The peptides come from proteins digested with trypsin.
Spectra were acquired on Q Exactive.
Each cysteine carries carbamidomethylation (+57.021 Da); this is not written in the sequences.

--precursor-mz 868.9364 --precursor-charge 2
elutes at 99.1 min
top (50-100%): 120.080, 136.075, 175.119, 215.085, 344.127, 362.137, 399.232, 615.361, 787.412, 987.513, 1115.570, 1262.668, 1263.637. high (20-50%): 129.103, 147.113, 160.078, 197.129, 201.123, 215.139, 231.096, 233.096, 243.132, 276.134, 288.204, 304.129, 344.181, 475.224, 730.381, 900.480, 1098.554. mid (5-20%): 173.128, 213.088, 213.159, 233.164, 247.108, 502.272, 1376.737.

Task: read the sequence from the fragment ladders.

Precursor m/z 868.9364 at 2+ works out to 1735.858 Da neutral mass.

Beginning at water plus a proton (19.018), read the y ions from the C-terminus:
y1 175.119: +156.101 = R
y 502.272: +327.153 = a gap, not read here
y 615.361: +113.089 = L/I
y 730.381: +115.020 = D
y 787.412: +57.031 = G
y 900.480: +113.068 = L/I
y 987.513: +87.033 = S
y 1115.570: +128.057 = Q
Difference between MH+ and the last y ion: 621.30 = a gap, not read here

The b series is read from the N-terminus and starts from a proton (1.007):
b2 233.096: +232.089 = a gap (could be M + T, in either order)
b3 362.137: +129.041 = E
b4 475.224: +113.087 = L/I

Given the precursor mass, the b ion at 475.224 and the y ion at 1115.570 break bonds that are 147.08 apart: F

From these steps alone: [232.089 Da]ELFQSLGDL[327.153 Da]R. Leu and Ile weigh the same, so both are written L.

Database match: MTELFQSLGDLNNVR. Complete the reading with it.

- MT: calculated 232.088, observed 232.089
- NNV: calculated 327.154, observed 327.153
Peptide mass: 1735.856 Da (calculated).

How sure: 0.99
Fragment assignments:
120.080	imm(F)
173.128	int SL-CO
175.119	y1+
201.123	int SL
213.088	int TE-H2O
215.085	b2-H2O+
215.139	int EL-CO
231.096	int TE
233.096	b2+
243.132	int EL
276.134	int FQ
344.127	b3-H2O+
344.181	int TEL
362.137	b3+
475.224	b4+
502.272	y4+
615.361	y5+
730.381	y6+
787.412	y7+
900.480	y8+
987.513	y9+
1098.554	y10-NH3+
1115.570	y10+
1262.668	y11+